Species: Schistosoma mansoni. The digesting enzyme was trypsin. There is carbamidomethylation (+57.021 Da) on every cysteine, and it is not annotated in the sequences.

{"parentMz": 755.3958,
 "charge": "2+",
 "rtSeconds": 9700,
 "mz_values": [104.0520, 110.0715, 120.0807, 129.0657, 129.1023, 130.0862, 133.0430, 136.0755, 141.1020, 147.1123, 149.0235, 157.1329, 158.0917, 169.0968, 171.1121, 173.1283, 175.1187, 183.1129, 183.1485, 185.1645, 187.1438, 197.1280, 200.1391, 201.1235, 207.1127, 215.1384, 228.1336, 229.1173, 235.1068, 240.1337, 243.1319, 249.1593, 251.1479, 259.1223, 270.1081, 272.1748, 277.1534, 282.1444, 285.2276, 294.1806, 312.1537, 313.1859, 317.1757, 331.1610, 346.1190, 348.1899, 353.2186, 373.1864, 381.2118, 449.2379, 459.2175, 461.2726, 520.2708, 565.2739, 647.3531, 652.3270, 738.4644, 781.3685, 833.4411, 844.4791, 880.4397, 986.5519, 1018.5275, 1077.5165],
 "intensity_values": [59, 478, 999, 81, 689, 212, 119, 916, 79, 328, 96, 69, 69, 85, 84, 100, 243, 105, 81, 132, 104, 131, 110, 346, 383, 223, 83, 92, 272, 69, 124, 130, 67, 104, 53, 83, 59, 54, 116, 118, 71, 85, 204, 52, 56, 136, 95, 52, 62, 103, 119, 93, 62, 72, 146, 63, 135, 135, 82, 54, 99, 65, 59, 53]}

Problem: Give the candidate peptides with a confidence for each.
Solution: AYLSEISVWLNSK
Confidence: fairly high
Also possible: none found

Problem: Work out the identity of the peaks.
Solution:
m/z 129.10: y1-H2O
m/z 130.09: y1-NH3
m/z 136.08: Y immonium
m/z 147.11: y1
m/z 207.11: a2
m/z 235.11: b2
m/z 331.16: y3-NH3
m/z 348.19: b3
m/z 373.19: int SVW
m/z 461.27: y4
m/z 647.35: y5
m/z 833.44: y7